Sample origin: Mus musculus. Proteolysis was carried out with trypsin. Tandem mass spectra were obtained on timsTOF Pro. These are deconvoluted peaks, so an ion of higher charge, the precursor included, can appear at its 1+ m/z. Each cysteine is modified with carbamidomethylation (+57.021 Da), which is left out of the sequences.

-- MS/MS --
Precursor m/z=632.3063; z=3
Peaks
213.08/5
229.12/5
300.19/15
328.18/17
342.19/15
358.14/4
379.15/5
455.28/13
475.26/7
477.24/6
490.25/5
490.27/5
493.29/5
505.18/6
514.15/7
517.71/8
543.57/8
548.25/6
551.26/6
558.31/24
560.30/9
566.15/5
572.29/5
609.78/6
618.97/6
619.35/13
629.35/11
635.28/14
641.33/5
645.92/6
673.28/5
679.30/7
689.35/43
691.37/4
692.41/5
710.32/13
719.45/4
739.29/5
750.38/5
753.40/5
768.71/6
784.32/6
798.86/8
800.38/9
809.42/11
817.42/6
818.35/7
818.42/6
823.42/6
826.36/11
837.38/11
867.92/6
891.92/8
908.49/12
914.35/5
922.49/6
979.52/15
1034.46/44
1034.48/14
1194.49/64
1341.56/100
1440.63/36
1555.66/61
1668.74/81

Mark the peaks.
- y4+, 558.31
- y5+, 689.35
- y6+, 817.42
- y8+, 1034.46
- y9+, 1194.49
- y10+, 1341.56
- y11+, 1440.63
- y12+, 1555.66
- y13+, 1668.74
- y6-NH3+, 800.38
- y13-NH3++, 826.36
- int LDVF, 475.26
- y6+ 13C, 818.42

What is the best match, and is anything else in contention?
LILDVFCGCQMHFVR - very strong, 99%

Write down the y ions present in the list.
y4, y5, y6, y8, y9, y10, y11, y12 and y13.

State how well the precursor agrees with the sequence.
Theoretical m/z 632.3090; mass error -4.3 ppm.